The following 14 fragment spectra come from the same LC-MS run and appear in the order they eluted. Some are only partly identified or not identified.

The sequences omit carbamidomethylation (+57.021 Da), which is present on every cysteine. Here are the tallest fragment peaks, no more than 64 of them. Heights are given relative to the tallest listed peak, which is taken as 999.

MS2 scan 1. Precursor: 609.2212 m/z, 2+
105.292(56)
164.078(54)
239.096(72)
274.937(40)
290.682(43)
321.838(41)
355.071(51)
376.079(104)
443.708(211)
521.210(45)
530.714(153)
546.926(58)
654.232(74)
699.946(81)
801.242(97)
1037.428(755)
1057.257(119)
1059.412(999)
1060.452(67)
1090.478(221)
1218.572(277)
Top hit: no reliable match

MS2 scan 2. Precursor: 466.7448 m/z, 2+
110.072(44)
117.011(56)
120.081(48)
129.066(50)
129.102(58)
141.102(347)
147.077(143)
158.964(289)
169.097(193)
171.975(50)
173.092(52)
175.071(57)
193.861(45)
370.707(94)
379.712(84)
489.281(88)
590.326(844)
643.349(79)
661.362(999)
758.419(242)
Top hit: no confident match

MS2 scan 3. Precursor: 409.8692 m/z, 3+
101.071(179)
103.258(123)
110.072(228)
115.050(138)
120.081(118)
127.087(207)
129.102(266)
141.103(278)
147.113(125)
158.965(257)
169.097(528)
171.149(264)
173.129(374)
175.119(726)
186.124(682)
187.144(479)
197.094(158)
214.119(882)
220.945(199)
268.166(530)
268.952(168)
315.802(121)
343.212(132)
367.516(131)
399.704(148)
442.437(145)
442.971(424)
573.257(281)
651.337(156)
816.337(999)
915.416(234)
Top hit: VNVVGGETCHR (90%)
PTMs: only the fixed ones
Matched peaks:
* 110.072 = imm. H
* 115.050 = internal GG
* 175.119 = y1
* 186.124 = a2
* 197.094 = b2-NH3
* 214.119 = b2
* 573.257 = y4
* 816.337 = y7
* 915.416 = y8

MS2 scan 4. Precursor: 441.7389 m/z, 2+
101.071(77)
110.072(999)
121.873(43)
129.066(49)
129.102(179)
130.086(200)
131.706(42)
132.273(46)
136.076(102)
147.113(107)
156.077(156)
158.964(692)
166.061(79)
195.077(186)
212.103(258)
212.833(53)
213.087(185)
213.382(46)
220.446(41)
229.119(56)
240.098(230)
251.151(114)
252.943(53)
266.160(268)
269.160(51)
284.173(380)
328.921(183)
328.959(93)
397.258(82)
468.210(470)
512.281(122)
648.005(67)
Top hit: QEIDIHK (85%); other (15%)
PTMs: none
Matched peaks:
* 101.071 = a1
* 110.072 = imm. H
* 129.102 = y1-H2O
* 130.086 = y1-NH3
* 147.113 = y1
* 229.119 = internal ID
* 240.098 = b2-H2O
* 251.151 = internal IH
* 266.160 = y2-H2O
* 284.173 = y2
* 397.258 = y3
* 468.210 = b4-H2O
* 512.281 = y4

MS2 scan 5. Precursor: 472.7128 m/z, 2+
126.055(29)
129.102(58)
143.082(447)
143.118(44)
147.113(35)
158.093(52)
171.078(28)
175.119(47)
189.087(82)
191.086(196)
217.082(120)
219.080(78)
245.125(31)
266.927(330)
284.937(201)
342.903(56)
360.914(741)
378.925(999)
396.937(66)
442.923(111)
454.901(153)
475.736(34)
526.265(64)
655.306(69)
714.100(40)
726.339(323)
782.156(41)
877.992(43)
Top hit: SMAETYSR (90%)
PTMs: none
Matched peaks:
* 158.093 = y1-NH3
* 175.119 = y1
* 191.086 = a2
* 219.080 = b2
* 245.125 = y2-NH3
* 526.265 = y4
* 655.306 = y5
* 726.339 = y6

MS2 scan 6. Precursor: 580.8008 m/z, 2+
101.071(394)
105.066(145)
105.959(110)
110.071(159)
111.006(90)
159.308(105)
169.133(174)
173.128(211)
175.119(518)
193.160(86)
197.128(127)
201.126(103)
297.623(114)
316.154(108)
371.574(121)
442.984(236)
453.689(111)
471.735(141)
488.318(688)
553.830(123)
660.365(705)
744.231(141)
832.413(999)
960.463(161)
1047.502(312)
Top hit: ISDSEVGINAR (55%); other (45%)
Matched peaks:
* 173.128 = a2
* 175.119 = y1
* 201.126 = b2
* 316.154 = b3
* 471.735 = y9-H2O(2+)
* 960.463 = y9
* 1047.502 = y10

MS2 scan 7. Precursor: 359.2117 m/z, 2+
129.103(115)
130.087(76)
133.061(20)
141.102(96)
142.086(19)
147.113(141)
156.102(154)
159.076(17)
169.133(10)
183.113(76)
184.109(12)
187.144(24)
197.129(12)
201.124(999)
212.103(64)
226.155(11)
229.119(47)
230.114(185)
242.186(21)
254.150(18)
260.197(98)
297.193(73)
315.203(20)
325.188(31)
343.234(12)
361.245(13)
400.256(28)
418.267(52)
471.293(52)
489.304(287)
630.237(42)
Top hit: DIAGTLK (95%)
PTMs: none
Matched peaks:
* 129.103 = y1-H2O
* 130.087 = y1-NH3
* 147.113 = y1
* 159.076 = internal GT
* 201.124 = a2
* 212.103 = internal AGT-H2O
* 229.119 = b2
* 230.114 = internal AGT
* 242.186 = y2-H2O
* 260.197 = y2
* 343.234 = y3-H2O
* 361.245 = y3
* 400.256 = y4-H2O
* 418.267 = y4
* 471.293 = y5-H2O
* 489.304 = y5

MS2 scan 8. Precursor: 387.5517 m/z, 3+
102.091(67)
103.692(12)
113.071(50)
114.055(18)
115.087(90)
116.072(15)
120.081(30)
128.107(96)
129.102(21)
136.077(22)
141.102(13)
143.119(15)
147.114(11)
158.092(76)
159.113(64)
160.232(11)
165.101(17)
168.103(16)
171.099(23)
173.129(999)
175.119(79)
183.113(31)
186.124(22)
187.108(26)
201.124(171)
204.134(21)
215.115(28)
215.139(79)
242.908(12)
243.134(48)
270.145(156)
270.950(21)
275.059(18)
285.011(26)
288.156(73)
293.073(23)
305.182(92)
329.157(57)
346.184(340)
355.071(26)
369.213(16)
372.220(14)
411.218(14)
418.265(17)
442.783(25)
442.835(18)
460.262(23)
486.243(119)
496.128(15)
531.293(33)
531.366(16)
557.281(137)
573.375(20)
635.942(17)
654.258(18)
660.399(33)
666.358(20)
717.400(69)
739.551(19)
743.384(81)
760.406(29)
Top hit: VSTLSGGQKQR (55%); other (45%)
Matched peaks:
* 158.092 = y1-NH3
* 159.113 = a2
* 175.119 = y1
* 187.108 = b2
* 270.145 = b3-H2O
* 288.156 = b3
* 531.293 = y10(2+)
* 743.384 = y7-NH3
* 760.406 = y7

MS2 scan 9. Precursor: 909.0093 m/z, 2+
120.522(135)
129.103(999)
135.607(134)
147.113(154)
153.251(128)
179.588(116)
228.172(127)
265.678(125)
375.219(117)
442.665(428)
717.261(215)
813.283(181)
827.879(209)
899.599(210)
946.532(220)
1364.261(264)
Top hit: unknown

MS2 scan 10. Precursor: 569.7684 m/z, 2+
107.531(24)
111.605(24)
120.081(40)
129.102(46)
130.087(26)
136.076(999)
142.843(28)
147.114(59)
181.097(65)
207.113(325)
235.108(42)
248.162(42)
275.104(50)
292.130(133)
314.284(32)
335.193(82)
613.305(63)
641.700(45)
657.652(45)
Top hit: AYYQFMSTK (85%); other (15%)
PTMs: none
Matched peaks:
* 120.081 = imm. F
* 129.102 = y1-H2O
* 130.087 = y1-NH3
* 136.076 = imm. Y
* 147.114 = y1
* 207.113 = a2
* 235.108 = b2
* 248.162 = y2
* 292.130 = internal YQ
* 335.193 = y3
* 613.305 = y5

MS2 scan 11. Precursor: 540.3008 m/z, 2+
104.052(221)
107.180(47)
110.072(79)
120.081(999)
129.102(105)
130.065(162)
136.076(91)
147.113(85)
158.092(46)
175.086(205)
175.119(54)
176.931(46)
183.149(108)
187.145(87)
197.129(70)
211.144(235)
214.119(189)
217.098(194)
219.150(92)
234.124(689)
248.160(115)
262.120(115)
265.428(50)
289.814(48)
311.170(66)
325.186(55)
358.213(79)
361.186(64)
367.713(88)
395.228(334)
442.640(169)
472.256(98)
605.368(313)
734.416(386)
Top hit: NFVNPIFTK (85%); other (15%)
PTMs: none
Matched peaks:
* 120.081 = imm. F
* 129.102 = y1-H2O
* 147.113 = y1
* 183.149 = internal PI-CO
* 211.144 = internal PI
* 214.119 = internal VN
* 234.124 = a2
* 248.160 = y2
* 262.120 = b2
* 311.170 = internal VNP
* 325.186 = internal NPI
* 358.213 = internal PIF
* 361.186 = b3
* 395.228 = y3
* 472.256 = internal NPIF
* 605.368 = y5

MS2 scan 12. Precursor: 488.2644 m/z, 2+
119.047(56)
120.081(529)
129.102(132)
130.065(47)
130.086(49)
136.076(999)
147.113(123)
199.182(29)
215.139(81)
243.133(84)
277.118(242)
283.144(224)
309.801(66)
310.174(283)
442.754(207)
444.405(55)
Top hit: no confident match

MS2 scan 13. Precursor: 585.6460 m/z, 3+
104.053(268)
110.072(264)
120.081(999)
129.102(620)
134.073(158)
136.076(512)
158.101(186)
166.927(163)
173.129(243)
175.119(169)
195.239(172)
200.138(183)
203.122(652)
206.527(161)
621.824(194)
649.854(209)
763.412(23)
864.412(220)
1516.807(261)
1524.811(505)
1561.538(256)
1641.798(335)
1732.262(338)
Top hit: none found

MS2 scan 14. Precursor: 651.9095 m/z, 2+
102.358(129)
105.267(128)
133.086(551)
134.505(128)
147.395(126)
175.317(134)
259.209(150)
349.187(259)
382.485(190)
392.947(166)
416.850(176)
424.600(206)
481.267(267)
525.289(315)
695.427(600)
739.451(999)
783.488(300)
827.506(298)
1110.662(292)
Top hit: no confident match

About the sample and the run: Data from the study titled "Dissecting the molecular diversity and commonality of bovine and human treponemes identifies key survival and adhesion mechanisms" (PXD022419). Sample details: material: cell pellet. For digestion, trypsin was used. MS instrument: Q Exactive.